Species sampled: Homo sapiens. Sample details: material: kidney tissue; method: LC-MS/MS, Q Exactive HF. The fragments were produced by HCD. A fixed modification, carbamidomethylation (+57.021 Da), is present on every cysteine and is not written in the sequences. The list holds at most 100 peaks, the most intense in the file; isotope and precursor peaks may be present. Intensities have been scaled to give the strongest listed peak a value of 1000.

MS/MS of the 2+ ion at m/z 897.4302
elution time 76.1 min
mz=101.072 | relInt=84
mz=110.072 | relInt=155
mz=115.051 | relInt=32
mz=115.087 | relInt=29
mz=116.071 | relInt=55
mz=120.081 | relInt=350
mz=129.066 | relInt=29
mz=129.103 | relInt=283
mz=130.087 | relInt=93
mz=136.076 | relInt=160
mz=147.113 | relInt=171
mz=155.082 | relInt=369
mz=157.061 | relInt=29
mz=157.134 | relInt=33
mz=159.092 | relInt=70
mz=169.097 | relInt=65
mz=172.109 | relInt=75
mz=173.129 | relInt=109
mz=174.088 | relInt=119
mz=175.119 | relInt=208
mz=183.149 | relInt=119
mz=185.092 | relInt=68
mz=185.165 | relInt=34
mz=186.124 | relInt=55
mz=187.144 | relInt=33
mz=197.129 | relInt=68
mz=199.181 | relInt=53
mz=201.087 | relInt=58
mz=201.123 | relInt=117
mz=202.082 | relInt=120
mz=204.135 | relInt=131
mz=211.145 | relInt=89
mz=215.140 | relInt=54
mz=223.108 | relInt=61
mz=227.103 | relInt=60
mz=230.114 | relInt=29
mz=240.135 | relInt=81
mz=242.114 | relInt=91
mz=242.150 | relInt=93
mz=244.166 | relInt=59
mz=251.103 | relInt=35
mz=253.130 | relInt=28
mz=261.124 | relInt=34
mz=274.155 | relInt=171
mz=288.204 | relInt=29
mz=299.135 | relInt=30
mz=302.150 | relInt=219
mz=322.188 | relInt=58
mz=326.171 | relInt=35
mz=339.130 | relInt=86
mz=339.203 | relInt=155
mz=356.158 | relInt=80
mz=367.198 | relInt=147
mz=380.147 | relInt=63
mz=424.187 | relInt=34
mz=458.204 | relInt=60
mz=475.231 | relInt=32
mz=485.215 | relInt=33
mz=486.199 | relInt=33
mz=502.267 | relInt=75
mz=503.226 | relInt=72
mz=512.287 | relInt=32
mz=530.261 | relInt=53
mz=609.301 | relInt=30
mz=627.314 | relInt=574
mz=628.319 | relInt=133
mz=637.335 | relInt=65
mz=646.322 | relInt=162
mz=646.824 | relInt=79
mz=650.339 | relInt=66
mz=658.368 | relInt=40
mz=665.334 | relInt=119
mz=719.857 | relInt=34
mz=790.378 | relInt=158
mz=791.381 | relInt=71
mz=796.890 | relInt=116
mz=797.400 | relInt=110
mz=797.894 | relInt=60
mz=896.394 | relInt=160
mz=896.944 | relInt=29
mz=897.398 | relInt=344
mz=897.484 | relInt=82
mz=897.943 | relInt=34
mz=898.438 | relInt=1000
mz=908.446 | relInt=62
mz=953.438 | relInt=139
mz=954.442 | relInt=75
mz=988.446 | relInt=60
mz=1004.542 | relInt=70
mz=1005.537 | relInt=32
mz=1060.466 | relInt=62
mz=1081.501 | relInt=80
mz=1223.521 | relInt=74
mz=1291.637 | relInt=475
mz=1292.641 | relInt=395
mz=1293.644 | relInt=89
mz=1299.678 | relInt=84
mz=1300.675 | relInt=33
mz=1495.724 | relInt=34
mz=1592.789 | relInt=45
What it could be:
* NSPGFPLQYYPYYGK (near certain)
Modifications: none; Formula: C88H116N18O23; Calculated mass: 1792.8461 Da; Precursor mass error: -0.1 ppm; Share of listed intensity explained: 58%; From protein: Sodium/potassium-transporting ATPase subunit beta-1 (ATP1B1, P05026); Neutral mass: 1792.846 Da; Order taken from the database: N1-S2, P6-L7
Assigned peaks: 147.11: y1+, 204.14: y2+, 367.20: y3+, 530.26: y4+, 627.31: y5+, 790.38: y6+, 953.44: y7+, 1081.50: y8+, 1291.64: y10+, 646.32: y10++, 719.86: y11++, 1495.72: y12+, 1592.79: y13+, 796.89: y13++, 202.08: b2+, 299.14: b3+, 356.16: b4+, 503.23: b5+, 129.10: y1-H2O+, 130.09: y1-NH3+, 186.12: y2-H2O+, 339.13: b4-NH3+, 485.22: b5-H2O+, 486.20: b5-NH3+, 174.09: a2+, 475.23: a5+, 155.08: int(PG), 183.15: int(PL-CO), 185.09: int(SP), 211.15: int(PL), 242.11: int(SPG), 242.15: int(LQ), 261.12: int(YP), 302.15: int(PGF), 339.20: int(PLQ), 424.19: int(YYP), 502.27: int(PLQY), 512.29: int(PGFPL), 665.33: int(PLQYY), 101.07: imm Q, 120.08: imm F, 136.08: imm Y, 628.32: y5+ isotope, 646.82: y10++ isotope, 791.38: y6+ isotope, 954.44: y7+ isotope, 1292.64: y10+ isotope, 1293.64: y10+ 2nd isotope